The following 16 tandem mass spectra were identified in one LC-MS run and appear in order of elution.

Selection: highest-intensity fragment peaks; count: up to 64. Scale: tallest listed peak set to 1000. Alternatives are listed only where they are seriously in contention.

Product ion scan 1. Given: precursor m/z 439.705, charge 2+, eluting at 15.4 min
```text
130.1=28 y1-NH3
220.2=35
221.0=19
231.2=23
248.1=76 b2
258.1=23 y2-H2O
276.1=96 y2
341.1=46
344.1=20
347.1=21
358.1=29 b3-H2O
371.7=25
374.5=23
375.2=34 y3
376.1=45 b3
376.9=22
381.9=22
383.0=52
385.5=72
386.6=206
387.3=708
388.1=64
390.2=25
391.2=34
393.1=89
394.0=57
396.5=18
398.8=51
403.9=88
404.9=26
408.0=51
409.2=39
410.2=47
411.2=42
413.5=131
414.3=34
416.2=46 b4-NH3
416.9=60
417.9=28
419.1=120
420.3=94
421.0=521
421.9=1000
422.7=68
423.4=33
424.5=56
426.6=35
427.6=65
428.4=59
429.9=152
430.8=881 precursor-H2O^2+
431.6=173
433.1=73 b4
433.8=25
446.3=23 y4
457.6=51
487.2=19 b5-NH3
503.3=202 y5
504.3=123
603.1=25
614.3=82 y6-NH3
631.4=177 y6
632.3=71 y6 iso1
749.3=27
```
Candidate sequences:
1. C(cam)SQGAVEK (near certain)
PTMs: carbamidomethylation on C1; Chemical formula: C34H59N11O14S; Measured neutral mass: 877.395 Da; Stretches of unproven order: C1-S2, E7-K8

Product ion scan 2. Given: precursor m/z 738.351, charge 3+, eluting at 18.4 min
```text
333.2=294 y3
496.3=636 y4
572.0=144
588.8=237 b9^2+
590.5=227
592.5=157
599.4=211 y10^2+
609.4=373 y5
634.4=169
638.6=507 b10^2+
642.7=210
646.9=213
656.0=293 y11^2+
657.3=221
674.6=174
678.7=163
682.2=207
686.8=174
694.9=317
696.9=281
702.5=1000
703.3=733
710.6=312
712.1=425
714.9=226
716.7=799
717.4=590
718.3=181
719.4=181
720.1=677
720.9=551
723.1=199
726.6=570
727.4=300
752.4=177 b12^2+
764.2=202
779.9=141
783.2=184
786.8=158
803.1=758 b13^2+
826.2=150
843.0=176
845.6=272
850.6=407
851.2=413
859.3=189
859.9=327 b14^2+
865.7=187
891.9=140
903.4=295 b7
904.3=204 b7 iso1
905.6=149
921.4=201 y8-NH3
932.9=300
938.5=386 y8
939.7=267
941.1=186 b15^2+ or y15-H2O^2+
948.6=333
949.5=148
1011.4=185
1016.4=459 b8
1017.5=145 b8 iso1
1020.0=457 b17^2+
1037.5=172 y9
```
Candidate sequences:
1. KDADYFYIC(cam)VNNTIYGTR (near certain)
PTMs: carbamidomethylation on C9; Chemical formula: C99H145N25O31S; Measured neutral mass: 2212.031 Da; Stretches of unproven order: K1-Y7, G16-T17

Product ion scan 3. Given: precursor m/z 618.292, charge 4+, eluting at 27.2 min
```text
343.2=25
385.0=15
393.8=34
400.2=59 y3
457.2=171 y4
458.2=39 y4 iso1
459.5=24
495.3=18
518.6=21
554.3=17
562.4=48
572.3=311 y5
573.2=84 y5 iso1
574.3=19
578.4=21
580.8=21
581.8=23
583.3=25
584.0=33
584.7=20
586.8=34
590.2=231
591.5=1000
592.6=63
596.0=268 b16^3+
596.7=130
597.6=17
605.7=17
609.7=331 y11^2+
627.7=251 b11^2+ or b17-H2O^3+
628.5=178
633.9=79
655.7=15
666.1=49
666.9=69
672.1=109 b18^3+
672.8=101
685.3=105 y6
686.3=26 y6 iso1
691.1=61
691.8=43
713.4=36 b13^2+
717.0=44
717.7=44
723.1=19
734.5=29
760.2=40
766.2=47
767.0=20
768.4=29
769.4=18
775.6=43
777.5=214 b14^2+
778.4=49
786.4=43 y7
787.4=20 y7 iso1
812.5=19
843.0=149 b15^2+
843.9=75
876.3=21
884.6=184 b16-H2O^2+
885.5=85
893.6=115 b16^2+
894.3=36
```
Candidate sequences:
1. KGYMTTVHAYTGDQMTLDGPQR (near certain)
PTMs: none; Chemical formula: C105H164N30O35S2; Measured neutral mass: 2469.139 Da; Stretches of unproven order: K1-T11, G12-D13, P20-R22

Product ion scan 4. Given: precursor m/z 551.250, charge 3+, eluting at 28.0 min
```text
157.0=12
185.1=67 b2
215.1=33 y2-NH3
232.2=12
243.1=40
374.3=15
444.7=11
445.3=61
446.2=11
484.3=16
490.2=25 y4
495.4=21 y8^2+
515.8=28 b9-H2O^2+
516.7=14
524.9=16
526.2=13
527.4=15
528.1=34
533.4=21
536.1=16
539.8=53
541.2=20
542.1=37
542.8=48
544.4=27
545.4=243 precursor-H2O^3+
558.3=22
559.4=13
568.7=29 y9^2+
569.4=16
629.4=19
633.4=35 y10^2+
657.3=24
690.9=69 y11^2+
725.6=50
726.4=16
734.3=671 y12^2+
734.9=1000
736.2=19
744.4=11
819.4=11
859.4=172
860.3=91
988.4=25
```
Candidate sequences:
1. AISDEFTHFNEEGR (near certain)
PTMs: none; Chemical formula: C71H102N20O26; Measured neutral mass: 1650.728 Da; Stretches of unproven order: A1-I2, T7-N10, E11-R14

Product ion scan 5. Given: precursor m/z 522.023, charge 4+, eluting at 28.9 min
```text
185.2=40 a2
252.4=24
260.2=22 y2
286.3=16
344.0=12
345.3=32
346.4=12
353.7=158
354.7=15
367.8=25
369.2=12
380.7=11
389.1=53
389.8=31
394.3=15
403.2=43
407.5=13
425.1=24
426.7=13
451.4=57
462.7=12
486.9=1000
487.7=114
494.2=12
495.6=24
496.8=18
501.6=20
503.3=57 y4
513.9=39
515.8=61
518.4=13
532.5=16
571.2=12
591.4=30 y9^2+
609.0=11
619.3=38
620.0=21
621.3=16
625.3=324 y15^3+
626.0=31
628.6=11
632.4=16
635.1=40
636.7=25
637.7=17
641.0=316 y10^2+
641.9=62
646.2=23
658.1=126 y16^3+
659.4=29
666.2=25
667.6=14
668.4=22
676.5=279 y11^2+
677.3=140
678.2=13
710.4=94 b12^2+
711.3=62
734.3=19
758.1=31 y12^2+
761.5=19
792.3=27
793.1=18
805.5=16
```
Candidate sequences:
1. LVKDDYAVRPDFYNELK (near certain)
PTMs: none; Chemical formula: C96H145N23O29; Measured neutral mass: 2084.063 Da; Stretches of unproven order: K3-D5, R9-F12, N14-E15, L16-K17

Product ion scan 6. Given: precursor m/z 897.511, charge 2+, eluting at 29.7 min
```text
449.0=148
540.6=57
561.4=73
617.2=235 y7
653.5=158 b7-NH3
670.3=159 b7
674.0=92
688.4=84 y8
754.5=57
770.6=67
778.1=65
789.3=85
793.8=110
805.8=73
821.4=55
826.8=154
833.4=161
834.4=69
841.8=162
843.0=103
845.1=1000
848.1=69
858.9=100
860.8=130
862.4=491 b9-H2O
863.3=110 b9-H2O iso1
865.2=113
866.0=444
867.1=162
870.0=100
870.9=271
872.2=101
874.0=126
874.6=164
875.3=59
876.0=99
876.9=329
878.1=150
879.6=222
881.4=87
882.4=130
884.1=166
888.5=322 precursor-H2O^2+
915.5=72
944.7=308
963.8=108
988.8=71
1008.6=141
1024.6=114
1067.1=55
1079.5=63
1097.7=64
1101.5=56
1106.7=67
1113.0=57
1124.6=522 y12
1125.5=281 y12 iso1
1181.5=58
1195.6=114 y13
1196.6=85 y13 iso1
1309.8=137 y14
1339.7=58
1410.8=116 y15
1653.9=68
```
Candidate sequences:
1. IAAQTNAPILLAGPTGTGK (very likely)
PTMs: none; Chemical formula: C79H136N22O25; Measured neutral mass: 1793.007 Da; Stretches of unproven order: I1-Q4, P8-L11, G13-K19

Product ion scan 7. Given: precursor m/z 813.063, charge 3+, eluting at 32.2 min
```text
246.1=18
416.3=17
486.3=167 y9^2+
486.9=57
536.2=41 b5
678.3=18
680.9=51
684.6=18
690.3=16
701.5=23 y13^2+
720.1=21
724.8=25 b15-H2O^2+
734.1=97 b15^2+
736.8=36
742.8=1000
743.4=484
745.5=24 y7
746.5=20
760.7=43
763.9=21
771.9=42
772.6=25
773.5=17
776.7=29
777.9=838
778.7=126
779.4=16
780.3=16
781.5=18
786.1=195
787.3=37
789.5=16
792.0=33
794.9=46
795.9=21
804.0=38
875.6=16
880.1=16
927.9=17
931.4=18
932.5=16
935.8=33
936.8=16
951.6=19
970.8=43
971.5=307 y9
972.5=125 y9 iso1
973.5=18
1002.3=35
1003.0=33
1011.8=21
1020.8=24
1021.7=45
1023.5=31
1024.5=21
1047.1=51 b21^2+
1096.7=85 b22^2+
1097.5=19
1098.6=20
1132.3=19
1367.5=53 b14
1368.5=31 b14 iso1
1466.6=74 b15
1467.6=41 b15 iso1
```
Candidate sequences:
1. EGSYVAAGSTITDDVPEDTLAVAR (very likely)
PTMs: none; Chemical formula: C103H165N27O41; Measured neutral mass: 2436.167 Da; Stretches of unproven order: E1-V5, A6-I11, T12-D14, P16-E17, D18-A21, A23-R24

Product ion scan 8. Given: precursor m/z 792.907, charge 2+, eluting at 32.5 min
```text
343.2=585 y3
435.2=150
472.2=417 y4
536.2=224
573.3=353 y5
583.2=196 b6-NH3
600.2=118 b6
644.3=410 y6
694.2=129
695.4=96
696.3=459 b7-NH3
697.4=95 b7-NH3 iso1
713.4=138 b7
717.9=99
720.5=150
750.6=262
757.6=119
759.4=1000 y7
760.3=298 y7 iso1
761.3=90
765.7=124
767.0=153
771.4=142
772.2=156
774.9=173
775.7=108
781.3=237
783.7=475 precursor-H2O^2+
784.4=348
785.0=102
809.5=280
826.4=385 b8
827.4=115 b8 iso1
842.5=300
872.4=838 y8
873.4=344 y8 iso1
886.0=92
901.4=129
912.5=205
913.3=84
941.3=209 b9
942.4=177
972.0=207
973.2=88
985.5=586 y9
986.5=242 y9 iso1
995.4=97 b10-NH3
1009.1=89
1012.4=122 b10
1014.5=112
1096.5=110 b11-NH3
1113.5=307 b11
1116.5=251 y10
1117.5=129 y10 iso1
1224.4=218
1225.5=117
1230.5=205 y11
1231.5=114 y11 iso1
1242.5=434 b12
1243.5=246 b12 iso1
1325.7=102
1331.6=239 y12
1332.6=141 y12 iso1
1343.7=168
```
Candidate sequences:
1. GPVTNMLIDATEPAR (near certain)
PTMs: none; Chemical formula: C67H113N19O23S; Measured neutral mass: 1583.799 Da; Stretches of unproven order: G1-V3, P13-R15

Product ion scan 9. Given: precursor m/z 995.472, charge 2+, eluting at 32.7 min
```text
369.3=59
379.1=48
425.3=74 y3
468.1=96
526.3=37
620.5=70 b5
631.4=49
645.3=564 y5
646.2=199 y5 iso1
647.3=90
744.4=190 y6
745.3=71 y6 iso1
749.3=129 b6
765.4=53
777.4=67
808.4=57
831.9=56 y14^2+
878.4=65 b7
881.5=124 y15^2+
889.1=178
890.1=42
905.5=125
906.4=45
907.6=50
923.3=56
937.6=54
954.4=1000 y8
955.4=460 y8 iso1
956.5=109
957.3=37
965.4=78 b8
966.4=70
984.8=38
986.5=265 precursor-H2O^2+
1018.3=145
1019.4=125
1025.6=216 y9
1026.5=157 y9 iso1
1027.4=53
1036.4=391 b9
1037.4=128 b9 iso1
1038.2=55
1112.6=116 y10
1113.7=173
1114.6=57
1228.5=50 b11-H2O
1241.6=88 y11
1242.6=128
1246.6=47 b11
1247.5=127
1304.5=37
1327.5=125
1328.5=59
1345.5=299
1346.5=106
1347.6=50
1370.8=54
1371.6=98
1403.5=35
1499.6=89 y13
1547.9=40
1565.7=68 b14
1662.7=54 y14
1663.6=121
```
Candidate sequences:
1. IDVYEEESAPLVGYYDK (near certain)
PTMs: none; Chemical formula: C91H132N18O32; Measured neutral mass: 1988.929 Da; Stretches of unproven order: I1-D2, P10-L11, G13-Y14, Y15-K17

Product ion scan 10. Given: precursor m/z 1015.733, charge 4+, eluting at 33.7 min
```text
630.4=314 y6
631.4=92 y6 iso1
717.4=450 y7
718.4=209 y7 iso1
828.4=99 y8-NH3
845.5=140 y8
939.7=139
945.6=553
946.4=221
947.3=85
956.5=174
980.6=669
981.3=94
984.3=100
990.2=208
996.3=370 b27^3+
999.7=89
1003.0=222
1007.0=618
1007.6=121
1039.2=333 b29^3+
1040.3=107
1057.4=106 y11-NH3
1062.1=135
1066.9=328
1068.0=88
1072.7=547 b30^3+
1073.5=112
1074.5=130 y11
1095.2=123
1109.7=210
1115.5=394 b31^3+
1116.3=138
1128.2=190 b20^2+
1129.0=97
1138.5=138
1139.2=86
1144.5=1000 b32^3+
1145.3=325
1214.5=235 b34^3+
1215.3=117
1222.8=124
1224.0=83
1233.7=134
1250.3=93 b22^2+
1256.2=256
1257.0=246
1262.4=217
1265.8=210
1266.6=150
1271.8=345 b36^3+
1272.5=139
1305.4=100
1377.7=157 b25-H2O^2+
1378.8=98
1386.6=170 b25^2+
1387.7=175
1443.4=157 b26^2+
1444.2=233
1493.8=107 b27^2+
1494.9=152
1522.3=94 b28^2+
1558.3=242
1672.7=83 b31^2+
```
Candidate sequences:
1. IYVDAVVVAEEGDHQQC(cam)FGHPFDASLTGATQSPLGDTK (very likely)
PTMs: carbamidomethylation on C17; Chemical formula: C177H267N47O61S; Measured neutral mass: 4058.903 Da; Stretches of unproven order: I1-H20, P21-F22, D23-S25, P33-L34, G35-D36, T37-K38

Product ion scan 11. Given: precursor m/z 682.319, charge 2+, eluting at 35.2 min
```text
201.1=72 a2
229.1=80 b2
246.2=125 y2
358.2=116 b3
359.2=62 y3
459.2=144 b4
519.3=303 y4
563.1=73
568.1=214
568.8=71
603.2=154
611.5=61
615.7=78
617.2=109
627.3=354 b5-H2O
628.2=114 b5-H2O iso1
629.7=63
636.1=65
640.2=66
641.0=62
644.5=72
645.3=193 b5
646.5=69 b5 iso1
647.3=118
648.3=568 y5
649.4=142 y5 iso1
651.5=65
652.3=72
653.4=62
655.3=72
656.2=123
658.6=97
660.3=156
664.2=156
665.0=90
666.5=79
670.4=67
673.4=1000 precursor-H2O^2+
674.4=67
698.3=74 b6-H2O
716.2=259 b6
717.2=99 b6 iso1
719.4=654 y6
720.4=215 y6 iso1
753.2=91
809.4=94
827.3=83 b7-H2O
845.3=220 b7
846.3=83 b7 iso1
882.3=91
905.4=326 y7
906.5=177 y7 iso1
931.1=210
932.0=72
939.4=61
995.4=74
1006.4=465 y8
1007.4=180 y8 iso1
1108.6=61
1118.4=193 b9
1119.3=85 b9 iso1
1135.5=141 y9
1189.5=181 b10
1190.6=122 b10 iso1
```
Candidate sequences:
1. DLETWAEC(cam)IAR (near certain)
PTMs: carbamidomethylation on C8; Chemical formula: C58H90N16O20S; Measured neutral mass: 1362.623 Da; Stretches of unproven order: D1-L2

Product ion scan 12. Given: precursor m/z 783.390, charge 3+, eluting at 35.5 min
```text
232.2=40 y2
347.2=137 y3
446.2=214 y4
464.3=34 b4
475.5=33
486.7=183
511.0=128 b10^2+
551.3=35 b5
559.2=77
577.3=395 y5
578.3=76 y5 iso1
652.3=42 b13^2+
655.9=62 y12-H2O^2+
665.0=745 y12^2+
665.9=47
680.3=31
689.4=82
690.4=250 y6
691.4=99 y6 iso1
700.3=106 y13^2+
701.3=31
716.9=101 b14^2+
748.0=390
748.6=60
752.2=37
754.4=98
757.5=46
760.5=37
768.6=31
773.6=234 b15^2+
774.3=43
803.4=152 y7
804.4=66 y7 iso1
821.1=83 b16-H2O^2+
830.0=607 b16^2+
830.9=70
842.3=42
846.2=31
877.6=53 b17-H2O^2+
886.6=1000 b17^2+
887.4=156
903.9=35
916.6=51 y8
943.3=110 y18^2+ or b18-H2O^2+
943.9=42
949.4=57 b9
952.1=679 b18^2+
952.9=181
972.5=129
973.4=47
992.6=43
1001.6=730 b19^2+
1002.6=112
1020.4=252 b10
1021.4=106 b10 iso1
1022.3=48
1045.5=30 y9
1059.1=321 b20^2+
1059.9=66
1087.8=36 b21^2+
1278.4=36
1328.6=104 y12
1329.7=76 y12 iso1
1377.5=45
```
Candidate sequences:
1. NHVLSPDGEAPGEEIILMVDGR (near certain)
PTMs: none; Chemical formula: C100H162N28O35S; Measured neutral mass: 2347.148 Da; Stretches of unproven order: N1-L4, P6-E9, P11-E13

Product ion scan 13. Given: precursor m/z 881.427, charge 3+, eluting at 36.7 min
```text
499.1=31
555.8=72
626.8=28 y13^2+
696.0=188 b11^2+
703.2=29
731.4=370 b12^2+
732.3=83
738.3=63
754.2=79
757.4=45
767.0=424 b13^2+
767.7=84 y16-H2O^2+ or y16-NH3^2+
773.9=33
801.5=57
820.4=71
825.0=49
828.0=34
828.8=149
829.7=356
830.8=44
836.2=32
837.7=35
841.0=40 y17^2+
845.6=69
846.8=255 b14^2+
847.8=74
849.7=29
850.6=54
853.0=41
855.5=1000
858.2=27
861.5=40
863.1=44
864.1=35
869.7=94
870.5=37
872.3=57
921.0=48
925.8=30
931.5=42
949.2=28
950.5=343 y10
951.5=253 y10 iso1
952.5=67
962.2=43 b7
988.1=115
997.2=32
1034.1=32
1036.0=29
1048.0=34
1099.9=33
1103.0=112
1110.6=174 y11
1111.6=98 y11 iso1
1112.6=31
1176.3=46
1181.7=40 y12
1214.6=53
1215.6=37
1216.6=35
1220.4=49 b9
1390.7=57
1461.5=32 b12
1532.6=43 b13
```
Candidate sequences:
1. VYYC(cam)DNFEEVAAAC(cam)PVPLVIAGGK (very likely)
PTMs: carbamidomethylation on C4 and carbamidomethylation on C14; Chemical formula: C119H180N28O36S2; Measured neutral mass: 2641.259 Da; Stretches of unproven order: V1-F7, V10-A11, P15-K24

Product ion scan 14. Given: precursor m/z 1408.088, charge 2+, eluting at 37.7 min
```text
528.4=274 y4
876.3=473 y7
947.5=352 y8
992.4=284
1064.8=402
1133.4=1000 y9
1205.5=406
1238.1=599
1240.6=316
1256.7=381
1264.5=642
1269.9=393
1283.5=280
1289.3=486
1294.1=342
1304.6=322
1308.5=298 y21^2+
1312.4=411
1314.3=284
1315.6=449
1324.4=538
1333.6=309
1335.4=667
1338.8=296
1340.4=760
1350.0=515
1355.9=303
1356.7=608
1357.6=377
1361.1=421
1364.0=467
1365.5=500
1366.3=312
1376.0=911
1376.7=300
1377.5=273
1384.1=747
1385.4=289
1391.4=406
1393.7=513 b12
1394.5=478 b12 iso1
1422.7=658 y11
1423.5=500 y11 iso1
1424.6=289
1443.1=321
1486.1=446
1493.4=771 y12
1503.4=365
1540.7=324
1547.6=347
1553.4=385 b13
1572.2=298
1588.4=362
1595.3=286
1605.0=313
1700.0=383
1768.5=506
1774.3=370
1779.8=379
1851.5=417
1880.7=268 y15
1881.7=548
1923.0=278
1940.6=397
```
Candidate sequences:
1. VTDQSLC(cam)MNC(cam)LAC(cam)EWAC(cam)STAFYK (very likely)
PTMs: carbamidomethylation on C7, carbamidomethylation on C10, carbamidomethylation on C13 and carbamidomethylation on C17; Chemical formula: C118H179N31O39S5; Measured neutral mass: 2814.161 Da; Stretches of unproven order: V1-T2, D3-M8, N9-L11, C17-T19, A20-K23

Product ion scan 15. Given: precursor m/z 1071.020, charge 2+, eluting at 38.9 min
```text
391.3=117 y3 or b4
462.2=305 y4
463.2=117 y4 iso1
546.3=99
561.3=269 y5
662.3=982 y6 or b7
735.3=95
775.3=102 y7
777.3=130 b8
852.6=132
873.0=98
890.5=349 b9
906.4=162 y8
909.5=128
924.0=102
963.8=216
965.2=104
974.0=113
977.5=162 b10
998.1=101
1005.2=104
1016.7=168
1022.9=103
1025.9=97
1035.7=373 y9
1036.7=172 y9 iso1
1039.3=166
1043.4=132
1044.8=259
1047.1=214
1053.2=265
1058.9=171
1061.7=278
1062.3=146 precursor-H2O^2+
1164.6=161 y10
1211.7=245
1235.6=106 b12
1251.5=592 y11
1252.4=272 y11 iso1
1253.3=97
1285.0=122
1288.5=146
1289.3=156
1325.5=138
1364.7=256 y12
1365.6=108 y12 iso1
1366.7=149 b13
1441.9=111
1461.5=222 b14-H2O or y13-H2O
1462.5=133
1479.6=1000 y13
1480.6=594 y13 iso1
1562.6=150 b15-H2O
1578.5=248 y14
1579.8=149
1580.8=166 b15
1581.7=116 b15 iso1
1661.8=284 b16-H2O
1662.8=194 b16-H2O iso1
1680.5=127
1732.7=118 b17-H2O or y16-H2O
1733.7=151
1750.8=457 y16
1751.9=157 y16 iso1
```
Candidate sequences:
1. GYAVTAVDLSEEMLTVADEK (near certain)
PTMs: none; Chemical formula: C92H149N21O35S; Measured neutral mass: 2140.025 Da; Stretches of unproven order: G1-V4, T5-A6, L14-T15, A17-K20

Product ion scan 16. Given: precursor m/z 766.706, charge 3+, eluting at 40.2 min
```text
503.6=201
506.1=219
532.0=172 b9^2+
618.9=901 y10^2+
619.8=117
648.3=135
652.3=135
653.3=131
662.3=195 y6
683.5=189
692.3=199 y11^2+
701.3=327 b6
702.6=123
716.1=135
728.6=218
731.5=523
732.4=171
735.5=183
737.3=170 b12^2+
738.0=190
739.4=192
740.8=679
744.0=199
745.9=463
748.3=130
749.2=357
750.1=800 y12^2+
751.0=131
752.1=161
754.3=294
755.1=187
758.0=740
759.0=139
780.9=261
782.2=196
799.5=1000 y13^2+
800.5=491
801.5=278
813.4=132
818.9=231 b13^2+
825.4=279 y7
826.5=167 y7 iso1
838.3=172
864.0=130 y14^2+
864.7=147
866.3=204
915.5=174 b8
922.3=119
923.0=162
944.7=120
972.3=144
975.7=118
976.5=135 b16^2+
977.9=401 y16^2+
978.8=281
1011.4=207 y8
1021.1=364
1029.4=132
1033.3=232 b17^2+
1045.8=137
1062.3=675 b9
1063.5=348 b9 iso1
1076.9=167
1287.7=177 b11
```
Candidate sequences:
1. EITPMEVDFPQWYTDVISK (near certain)
PTMs: none; Chemical formula: C106H156N22O33S; Measured neutral mass: 2297.096 Da; Stretches of unproven order: E1-T3, P4-M5, P10-Q11, T14-V16, S18-K19

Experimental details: Sampled organism(s): Eubacterium limosum. The sample: strain: ATCC 8486; genome: CP019962.1; material: cells; treatment: gamma-butyrobetaine as growth substrate; dose: 50 mM; medium: defined anaerobic low salt medium. The protease used was trypsin. MS/MS acquired on Orbitrap Fusion. Fragments were measured at unit resolution, so match them within 0.5 m/z.